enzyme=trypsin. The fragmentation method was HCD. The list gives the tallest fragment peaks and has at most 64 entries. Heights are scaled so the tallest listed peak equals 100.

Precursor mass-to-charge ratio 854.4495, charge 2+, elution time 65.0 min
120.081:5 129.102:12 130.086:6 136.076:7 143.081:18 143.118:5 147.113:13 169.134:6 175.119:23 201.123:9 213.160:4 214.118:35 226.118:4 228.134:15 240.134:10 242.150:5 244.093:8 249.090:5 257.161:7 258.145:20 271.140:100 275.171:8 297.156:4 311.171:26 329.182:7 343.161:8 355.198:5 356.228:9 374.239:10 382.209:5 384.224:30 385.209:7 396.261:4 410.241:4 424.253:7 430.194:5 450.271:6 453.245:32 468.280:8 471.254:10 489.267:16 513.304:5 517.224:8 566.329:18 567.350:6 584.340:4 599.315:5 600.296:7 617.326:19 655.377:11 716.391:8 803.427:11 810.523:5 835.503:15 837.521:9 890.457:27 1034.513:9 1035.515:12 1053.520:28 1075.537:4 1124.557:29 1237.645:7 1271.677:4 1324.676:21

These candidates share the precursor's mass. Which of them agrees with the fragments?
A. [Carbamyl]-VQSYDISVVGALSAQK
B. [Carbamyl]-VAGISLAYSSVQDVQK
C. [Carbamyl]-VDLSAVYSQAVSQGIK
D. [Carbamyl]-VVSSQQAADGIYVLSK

B: [Carbamyl]-VAGISLAYSSVQDVQK.

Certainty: 99%
Interpreted peaks: 129.102 (y1-H2O) | 130.086 (y1-NH3) | 136.076 (immonium Y) | 143.081 (b1) | 147.113 (y1) | 201.123 (internal IS) | 214.118 (b2) | 228.134 (internal VQ) | 242.150 (internal AGI) | 244.093 (internal QD) | 257.161 (y2-H2O) | 258.145 (y2-NH3) | 271.140 (b3) | 275.171 (y2) | 329.182 (internal AGIS) | 343.161 (internal VQD) | 356.228 (y3-H2O) | 374.239 (y3) | 384.224 (b4) | 430.194 (internal SVQD) | 453.245 (b5-H2O) | 471.254 (b5) | 489.267 (y4) | 566.329 (b6-H2O) | 584.340 (b6) | 599.315 (y5-H2O) | 600.296 (y5-NH3) | 617.326 (y5) | 655.377 (b7) | 716.391 (y6) | 803.427 (y7) | 890.457 (y8) | 1035.515 (y9-H2O) | 1053.520 (y9) | 1124.557 (y10) | 1237.645 (y11) | 1324.676 (y12)